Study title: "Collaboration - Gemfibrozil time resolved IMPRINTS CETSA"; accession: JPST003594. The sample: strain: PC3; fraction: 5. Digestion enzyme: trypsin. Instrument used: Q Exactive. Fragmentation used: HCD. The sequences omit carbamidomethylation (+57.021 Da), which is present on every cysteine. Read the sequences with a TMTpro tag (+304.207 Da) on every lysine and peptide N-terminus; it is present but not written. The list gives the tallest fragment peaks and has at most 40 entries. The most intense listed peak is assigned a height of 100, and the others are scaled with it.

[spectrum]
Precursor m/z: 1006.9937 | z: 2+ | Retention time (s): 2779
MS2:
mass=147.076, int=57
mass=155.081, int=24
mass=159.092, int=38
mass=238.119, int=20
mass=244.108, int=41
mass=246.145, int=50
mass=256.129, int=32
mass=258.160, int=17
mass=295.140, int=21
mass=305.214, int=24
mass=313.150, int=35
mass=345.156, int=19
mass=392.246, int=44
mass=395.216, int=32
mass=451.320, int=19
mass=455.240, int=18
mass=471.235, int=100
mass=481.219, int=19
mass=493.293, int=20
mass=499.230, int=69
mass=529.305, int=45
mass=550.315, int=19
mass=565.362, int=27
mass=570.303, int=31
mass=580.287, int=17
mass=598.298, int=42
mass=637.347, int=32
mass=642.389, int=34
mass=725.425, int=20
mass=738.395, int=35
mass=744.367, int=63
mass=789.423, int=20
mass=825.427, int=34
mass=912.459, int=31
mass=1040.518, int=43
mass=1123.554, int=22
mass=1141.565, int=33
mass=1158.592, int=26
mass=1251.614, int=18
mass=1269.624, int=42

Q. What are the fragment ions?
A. 471.235 [y4-H2O+] | 499.230 [int. PGTGW] | 744.367 [y7+] | 147.076 [y1+] | 246.145 [y2+] | 392.246 [b1+] | 1040.518 [b8+] | 1269.624 [b10+] | 598.298 [int. PGTGWV] | 244.108 [int. GW] | 159.092 [immonium W] | 738.395 [b5+] | 313.150 [int. PGTG] | 825.427 [b6+] | 1141.565 [b9+] | 256.129 [int. PGT] | 637.347 [b4+] | 912.459 [b7+] | 305.214 [whole tag] | 155.081 [int. PG] | 1123.554 [b9-H2O+] | 493.293 [b2+] | 238.119 [int. PGT-H2O] | 550.315 [b3+] | 345.156 [int. TGW] | 1251.614 [b10-H2O+]

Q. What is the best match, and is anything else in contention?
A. STGSTSSQTQPGTGWVQ (99%)

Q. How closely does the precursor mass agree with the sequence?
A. m/z calculated: 1006.9959. Resulting error: -2.1 ppm.

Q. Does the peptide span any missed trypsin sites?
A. Missed sites: 0.